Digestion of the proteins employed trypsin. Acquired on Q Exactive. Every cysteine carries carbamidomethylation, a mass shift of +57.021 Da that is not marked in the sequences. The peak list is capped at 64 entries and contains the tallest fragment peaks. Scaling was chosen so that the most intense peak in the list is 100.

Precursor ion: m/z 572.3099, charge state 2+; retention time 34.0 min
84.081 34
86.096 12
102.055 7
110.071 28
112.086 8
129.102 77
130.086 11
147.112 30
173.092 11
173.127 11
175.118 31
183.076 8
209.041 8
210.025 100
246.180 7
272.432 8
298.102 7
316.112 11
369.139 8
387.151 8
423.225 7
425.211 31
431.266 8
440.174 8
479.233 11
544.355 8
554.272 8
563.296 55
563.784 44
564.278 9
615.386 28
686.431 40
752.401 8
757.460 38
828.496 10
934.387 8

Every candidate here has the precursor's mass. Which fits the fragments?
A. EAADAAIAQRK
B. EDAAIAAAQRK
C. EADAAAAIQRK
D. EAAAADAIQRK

Option C, EADAAAAIQRK.

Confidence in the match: 0.99
Annotated peaks:
m/z 84.081: immonium K-NH3
m/z 86.096: immonium L/I
m/z 102.055: a1
m/z 112.086: immonium R-NH3
m/z 129.102: y1-H2O
m/z 130.086: y1-NH3
m/z 147.112: y1
m/z 173.092: a2
m/z 183.076: b2-H2O
m/z 298.102: b3-H2O
m/z 316.112: b3
m/z 369.139: b4-H2O
m/z 387.151: b4
m/z 431.266: y3
m/z 440.174: b5-H2O
m/z 544.355: y4
m/z 563.296: prec-H2O^2
m/z 563.784: prec-NH3^2
m/z 615.386: y5
m/z 686.431: y6
m/z 757.460: y7
m/z 828.496: y8